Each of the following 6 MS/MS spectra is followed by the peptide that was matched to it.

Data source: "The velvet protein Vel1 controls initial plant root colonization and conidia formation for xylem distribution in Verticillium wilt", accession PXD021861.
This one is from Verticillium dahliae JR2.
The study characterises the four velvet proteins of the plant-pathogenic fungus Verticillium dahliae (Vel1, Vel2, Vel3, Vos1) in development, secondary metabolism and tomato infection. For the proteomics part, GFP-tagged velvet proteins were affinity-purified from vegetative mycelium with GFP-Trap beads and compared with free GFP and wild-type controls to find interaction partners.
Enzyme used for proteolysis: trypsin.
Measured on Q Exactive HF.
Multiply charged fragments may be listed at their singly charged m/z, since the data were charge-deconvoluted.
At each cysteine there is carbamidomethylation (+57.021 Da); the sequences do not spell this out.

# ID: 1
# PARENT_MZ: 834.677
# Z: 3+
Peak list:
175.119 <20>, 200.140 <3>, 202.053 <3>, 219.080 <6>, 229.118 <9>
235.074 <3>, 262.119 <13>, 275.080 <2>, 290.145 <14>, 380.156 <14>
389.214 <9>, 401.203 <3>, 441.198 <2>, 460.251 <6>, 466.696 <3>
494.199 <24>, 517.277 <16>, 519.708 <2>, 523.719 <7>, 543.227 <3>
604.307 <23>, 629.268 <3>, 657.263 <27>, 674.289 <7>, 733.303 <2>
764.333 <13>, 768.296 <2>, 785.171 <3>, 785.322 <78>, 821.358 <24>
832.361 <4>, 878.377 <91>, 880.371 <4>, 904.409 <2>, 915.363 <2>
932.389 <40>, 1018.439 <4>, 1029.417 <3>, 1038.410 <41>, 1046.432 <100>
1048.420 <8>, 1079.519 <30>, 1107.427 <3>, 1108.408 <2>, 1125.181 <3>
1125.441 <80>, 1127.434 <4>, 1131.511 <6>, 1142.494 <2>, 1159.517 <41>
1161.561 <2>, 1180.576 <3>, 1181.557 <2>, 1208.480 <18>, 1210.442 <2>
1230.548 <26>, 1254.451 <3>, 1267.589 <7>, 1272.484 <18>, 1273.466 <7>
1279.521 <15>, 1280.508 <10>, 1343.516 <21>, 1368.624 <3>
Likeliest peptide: (ac)-AEHNYQFNIAM(ox)SCGGCSGAVDR
P(correct): 0.99
Measured neutral mass: 2501.009 Da
Peaks accounted for:
175.119	y1
219.080	internal AM(ox)
235.074	internal M(ox)S
262.119	internal FN
275.080	internal CGG
290.145	y2
380.156	b3
389.214	y3
460.251	y4
466.696	b7(2+)
494.199	b4
517.277	y5
519.708	y10(2+)
523.719	b8(2+)
543.227	internal HNYQ
604.307	y6
629.268	a5
657.263	b5
764.333	y7
768.296	b6-NH3
785.322	b6
821.358	y8
878.377	y9
915.363	b7-NH3
932.389	b7
1018.439	a8
1038.410	y10
1046.432	b8
1107.427	y11-H2O
1108.408	y11-NH3
1125.441	y11
1142.494	b9-NH3
1159.517	b9
1208.480	y12-CH4SO
1230.548	b10
1272.484	y12
1279.521	y13-CH4SO
1343.516	y13

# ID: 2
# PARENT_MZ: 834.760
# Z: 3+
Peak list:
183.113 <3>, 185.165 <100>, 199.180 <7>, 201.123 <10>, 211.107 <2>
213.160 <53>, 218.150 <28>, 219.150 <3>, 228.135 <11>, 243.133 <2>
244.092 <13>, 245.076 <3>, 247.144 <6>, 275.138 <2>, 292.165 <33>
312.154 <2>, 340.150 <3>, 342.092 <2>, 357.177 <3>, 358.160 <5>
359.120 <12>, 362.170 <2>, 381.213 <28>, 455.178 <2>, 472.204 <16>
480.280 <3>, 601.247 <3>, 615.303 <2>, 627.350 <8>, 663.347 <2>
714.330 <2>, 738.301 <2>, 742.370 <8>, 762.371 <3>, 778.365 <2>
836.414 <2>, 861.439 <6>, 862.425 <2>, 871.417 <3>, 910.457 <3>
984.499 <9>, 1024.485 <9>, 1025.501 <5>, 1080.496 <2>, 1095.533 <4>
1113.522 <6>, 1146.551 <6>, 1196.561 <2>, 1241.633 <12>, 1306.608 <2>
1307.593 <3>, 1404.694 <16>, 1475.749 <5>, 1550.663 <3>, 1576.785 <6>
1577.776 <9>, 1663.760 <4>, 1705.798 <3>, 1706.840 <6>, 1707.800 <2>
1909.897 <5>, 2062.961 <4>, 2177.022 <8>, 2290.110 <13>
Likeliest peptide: VIINEDLETAYKELEDFVYKA
P(correct): 0.99
Measured neutral mass: 2501.258 Da
Peaks accounted for:
185.165	a2
201.123	y2-NH3
213.160	b2
218.150	y2
219.150	internal FV-CO
228.135	internal IN
243.133	internal LE
244.092	internal NE
245.076	internal ED
247.144	internal FV
292.165	internal YK
340.150	internal EDL-H2O
357.177	internal INE
358.160	internal EDL
359.120	internal NED
362.170	internal DFV
381.213	y3
472.204	internal INED
480.280	y4
627.350	y5
742.370	y6
871.417	y7
984.499	y8
1080.496	y18-NH3(2+)
1095.533	y9-H2O
1241.633	y10
1404.694	y11
1475.749	y12
1576.785	y13
1577.776	y13+i
1705.798	y14
2062.961	y17
2177.022	y18
2290.110	y19

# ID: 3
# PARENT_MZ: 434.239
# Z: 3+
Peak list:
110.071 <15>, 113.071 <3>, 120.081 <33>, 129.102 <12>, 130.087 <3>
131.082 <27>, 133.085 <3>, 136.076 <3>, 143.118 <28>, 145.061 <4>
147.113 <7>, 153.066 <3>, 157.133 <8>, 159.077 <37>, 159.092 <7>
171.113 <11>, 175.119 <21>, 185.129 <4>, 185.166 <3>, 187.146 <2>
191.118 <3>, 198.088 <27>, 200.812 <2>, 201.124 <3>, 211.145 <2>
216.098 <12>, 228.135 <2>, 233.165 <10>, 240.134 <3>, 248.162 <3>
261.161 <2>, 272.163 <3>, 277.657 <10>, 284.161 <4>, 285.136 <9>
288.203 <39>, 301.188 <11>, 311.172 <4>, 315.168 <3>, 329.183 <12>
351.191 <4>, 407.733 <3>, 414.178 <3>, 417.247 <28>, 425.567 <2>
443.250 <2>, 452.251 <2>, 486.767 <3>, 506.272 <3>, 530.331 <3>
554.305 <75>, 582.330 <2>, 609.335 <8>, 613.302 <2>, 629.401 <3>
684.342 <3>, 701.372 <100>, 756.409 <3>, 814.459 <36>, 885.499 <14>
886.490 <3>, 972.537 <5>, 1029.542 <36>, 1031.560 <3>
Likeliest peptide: TGLGSALFHELR
P(correct): 0.99
Measured neutral mass: 1299.695 Da
Peaks accounted for:
110.071	immonium H
120.081	immonium F
131.082	a2
143.118	internal GL-CO
145.061	internal GS
157.133	internal AL-CO
159.077	b2
171.113	internal GL
175.119	y1
185.129	internal AL
198.088	internal GSA-H2O
216.098	internal GSA
228.135	internal GLG
233.165	internal LF-CO
261.161	internal LF
272.163	b3
277.657	y4(2+)
285.136	internal FH
288.203	y2
301.188	a4
311.172	b4-H2O
315.168	internal GLGS
329.183	b4
351.191	y5(2+)
407.733	y6(2+)
414.178	internal FHE
417.247	y3
443.250	y7(2+)
486.767	y8(2+)
506.272	y9-H2O(2+)
554.305	y4
582.330	b7-H2O
684.342	y5-NH3
701.372	y5
814.459	y6
885.499	y7
972.537	y8
1029.542	y9

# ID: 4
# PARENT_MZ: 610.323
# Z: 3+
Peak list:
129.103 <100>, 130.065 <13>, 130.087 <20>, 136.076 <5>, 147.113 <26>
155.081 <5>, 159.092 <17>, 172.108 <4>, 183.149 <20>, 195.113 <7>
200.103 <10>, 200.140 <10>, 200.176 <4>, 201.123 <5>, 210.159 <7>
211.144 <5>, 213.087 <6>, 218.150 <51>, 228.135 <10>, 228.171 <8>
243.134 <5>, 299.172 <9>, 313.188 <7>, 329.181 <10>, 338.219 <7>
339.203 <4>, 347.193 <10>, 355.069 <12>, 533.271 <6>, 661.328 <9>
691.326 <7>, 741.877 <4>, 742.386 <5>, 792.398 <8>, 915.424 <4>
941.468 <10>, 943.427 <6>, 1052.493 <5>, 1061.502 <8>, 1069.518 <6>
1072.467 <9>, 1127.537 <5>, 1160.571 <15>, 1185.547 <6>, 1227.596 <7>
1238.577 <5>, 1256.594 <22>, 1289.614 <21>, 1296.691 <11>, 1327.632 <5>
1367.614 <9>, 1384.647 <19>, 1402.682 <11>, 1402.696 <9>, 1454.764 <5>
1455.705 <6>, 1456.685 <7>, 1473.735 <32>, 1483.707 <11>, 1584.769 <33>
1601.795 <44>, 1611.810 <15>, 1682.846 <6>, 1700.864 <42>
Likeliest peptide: KVQALEVERDQWEAK
P(correct): 0.99
Measured neutral mass: 1827.947 Da
Peaks accounted for:
129.103	y1-H2O
130.087	y1-NH3
147.113	y1
159.092	immonium W
172.108	internal QA-CO
200.103	internal QA
200.140	y2-H2O
200.176	a2
201.123	y2-NH3
210.159	b2-H2O
211.144	b2-NH3
218.150	y2
228.135	internal VQ
228.171	b2
243.134	internal LE
299.172	internal VQA
313.188	internal QAL
329.181	y3-H2O
338.219	b3-H2O
339.203	b3-NH3
347.193	y3
533.271	y4
661.328	y5
792.398	y13-H2O(2+)
915.424	y7-NH3
1061.502	y8
1160.571	y9
1289.614	y10
1296.691	b11
1402.696	y11
1473.735	y12
1584.769	y13-NH3
1601.795	y13
1611.810	b13
1682.846	b14
1700.864	y14

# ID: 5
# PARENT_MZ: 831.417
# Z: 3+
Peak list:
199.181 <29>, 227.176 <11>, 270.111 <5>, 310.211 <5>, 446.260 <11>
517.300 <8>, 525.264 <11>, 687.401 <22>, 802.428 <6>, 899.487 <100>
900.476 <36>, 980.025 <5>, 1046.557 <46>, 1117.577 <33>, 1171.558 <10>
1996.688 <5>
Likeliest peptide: ILSTDVDASWTWAFPDGLAAVEK
P(correct): 0.90
Measured neutral mass: 2491.229 Da
Peaks accounted for:
199.181	a2
227.176	b2
270.111	internal PDG
446.260	y4
517.300	y5
525.264	internal PDGLAA
687.401	y7
802.428	y8
899.487	y9
1046.557	y10
1117.577	y11
1171.558	b11-H2O

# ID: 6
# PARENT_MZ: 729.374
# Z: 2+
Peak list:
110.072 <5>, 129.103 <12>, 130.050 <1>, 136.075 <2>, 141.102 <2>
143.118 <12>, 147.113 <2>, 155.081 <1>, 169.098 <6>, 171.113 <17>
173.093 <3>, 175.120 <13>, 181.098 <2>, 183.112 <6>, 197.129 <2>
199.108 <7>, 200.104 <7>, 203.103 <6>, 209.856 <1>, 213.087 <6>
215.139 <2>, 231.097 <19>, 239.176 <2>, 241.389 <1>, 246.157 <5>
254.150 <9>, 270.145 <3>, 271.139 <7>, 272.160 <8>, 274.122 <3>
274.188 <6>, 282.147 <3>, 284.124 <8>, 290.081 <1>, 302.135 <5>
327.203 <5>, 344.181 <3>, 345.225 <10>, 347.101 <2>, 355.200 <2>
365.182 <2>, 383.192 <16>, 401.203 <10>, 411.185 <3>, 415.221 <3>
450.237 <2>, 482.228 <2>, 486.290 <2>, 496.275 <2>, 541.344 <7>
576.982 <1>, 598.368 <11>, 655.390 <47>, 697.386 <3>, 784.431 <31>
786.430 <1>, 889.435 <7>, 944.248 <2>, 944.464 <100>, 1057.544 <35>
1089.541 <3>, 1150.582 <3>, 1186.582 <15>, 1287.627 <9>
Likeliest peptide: VATEICEGGPVAVR
P(correct): 0.99
Measured neutral mass: 1456.733 Da
Peaks accounted for:
143.118	a2
155.081	internal GP
171.113	b2
173.093	internal AT
175.120	y1
197.129	internal PV
203.103	internal TE-CO
213.087	internal TE-H2O
231.097	internal TE
254.150	b3-H2O
272.160	b3
274.122	internal IC
274.188	y2
284.124	internal ATE-H2O
290.081	internal CE
302.135	internal ATE
344.181	internal TEI
345.225	y3
347.101	internal CEG
383.192	b4-H2O
401.203	b4
415.221	internal ATEI
496.275	b5-H2O
541.344	y5
598.368	y6
655.390	y7
784.431	y8
944.464	y9
1057.544	y10
1186.582	y11
1287.627	y12